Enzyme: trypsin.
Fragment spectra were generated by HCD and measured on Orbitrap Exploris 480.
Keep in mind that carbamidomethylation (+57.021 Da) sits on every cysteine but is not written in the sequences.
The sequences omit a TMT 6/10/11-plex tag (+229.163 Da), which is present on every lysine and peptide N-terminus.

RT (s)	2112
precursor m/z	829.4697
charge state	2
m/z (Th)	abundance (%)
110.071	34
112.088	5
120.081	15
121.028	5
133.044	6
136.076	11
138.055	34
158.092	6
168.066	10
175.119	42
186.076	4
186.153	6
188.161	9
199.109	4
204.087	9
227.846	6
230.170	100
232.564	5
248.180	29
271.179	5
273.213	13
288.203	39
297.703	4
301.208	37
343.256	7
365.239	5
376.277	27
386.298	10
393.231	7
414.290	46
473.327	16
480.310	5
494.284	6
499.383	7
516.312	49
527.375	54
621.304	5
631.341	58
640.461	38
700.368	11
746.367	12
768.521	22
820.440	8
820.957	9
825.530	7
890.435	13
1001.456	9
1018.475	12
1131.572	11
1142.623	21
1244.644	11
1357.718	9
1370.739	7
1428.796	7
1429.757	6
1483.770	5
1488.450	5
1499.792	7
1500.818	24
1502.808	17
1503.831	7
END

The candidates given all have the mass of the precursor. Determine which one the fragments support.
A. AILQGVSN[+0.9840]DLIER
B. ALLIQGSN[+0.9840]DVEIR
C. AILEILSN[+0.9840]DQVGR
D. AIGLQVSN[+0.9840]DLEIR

Option B: ALLIQGSN[+0.9840]DVEIR. A count of matched b and y ions gives 7 for A, 18 for B, 7 for C and 7 for D.

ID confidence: secure, 99%
Peak identities:
- y1, 175.119
- y2, 288.203
- y4, 516.312
- y5, 631.341
- y6, 746.367
- y8, 890.435
- y9, 1018.475
- y10, 1131.572
- y11, 1244.644
- y12, 1357.718
- b1, 301.208
- b2, 414.290
- b3, 527.375
- b4, 640.461
- b5, 768.521
- b6, 825.530
- b9, 1142.623
- b11, 1370.739
- y1-NH3, 158.092
- y2-NH3, 271.179
- y9-NH3, 1001.456
- a1, 273.213
- a2, 386.298
- a3, 499.383
- precursor-NH3++, 820.957
- Imm-R-NH3, 112.088
- tag ion, 230.170